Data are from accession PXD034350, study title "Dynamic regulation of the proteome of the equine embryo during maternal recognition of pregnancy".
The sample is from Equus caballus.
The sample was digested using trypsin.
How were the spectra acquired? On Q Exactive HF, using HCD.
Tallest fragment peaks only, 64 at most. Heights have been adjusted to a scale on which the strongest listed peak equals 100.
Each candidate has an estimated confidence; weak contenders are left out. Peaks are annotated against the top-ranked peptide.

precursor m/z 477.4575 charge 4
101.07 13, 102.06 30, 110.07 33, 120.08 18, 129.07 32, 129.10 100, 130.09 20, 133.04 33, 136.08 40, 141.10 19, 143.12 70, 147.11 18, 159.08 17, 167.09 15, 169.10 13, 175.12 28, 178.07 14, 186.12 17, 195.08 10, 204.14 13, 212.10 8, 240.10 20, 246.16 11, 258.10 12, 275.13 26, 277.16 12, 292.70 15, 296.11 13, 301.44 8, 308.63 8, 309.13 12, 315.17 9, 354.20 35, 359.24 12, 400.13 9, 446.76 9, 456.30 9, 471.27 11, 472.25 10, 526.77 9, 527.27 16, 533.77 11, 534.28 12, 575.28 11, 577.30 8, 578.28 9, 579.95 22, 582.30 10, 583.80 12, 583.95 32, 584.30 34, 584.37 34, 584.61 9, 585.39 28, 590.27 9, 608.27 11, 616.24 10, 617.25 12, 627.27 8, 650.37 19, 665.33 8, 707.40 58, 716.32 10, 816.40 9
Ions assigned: 175.12 = y1; 246.16 = y2; 359.24 = y3; 277.16 = y4++; 707.40 = y6; 354.20 = y6++; 446.76 = y8++; 526.77 = y9++; 583.80 = y10++; 665.33 = y11++; 575.28 = y10-NH3++; 240.10 = b2-H2O; 400.13 = b3-H2O; 102.06 = a1; 101.07 = immonium Q; 110.07 = immonium H; 133.04 = immonium C(cam); 136.08 = immonium Y
First choice: EQC[+57.0215]C[+57.0215]YNC[+57.0215]GKPGH[+57.0215]LAR [likely, 75%]
Measured neutral mass: 1905.801 Da